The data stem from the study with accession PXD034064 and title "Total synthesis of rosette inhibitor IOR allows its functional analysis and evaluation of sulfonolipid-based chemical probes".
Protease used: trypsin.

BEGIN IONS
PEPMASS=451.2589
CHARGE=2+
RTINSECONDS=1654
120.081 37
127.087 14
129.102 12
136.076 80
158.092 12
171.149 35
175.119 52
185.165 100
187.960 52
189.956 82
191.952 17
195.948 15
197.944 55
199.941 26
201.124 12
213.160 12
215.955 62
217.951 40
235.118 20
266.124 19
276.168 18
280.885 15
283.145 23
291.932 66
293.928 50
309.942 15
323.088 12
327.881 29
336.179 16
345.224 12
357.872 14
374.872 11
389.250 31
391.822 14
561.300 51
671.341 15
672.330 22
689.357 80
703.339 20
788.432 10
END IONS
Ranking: {"LVQGDITR": "99%"}
PTMs: none
Formula: C38H68N12O13
Matched intensity: 33%
Precursor neutral mass: 900.503 Da
Fragment ions: 158.09 y1-NH3 | 175.12 y1 | 185.17 a2 | 213.16 b2 | 276.17 y2 | 336.18 y6-H2O^2+ | 389.25 y3 | 561.30 y5 | 671.34 y6-H2O | 672.33 y6-NH3 | 689.36 y6 | 788.43 y7